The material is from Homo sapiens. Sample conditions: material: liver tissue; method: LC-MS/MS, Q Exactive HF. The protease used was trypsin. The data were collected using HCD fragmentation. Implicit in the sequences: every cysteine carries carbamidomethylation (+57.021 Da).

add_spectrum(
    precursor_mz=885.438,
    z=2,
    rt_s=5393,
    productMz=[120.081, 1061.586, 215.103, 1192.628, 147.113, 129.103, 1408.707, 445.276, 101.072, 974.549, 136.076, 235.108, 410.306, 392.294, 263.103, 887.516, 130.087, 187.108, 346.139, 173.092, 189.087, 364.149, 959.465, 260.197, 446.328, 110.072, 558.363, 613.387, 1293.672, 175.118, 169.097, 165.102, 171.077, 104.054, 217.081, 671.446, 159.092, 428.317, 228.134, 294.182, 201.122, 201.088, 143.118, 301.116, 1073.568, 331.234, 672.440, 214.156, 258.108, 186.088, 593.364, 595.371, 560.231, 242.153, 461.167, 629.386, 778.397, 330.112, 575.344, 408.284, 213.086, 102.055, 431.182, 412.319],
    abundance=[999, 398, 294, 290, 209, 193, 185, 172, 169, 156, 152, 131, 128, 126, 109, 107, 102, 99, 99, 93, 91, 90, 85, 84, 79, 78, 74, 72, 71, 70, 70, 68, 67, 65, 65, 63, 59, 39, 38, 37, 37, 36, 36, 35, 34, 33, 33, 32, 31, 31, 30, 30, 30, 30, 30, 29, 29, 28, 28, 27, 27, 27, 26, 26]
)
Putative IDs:
* VDFN(+0.98)TMSSTDLLNALK (prob. 0.99)
Mods: deamidation on N4 | Elemental formula: C76H124N18O28S | Theoretical neutral mass: 1768.8553 Da | Matched intensity: 69% | Neutral mass: 1768.861 Da
Fragment matches:
* 120.081 = imm F
* 1061.586 = y10
* 215.103 = b2
* 1192.628 = y11
* 147.113 = y1
* 129.103 = y1-H2O
* 1408.707 = y13
* 445.276 = y4
* 974.549 = y9
* 235.108 = DF-CO internal
* 263.103 = DF internal
* 887.516 = y8
* 130.087 = y1-NH3
* 187.108 = a2
* 346.139 = FN(+0.98)T-H2O internal
* 189.087 = ST internal
* 364.149 = FN(+0.98)T internal
* 260.197 = y2
* 558.363 = y5
* 1293.672 = y12
* 171.077 = ST-H2O internal
* 104.054 = imm M
* 217.081 = N(+0.98)T internal
* 671.446 = y6
* 228.134 = LN internal
* 331.234 = y3
* 186.088 = NA internal
* 560.231 = b5-H2O
* 778.397 = y14++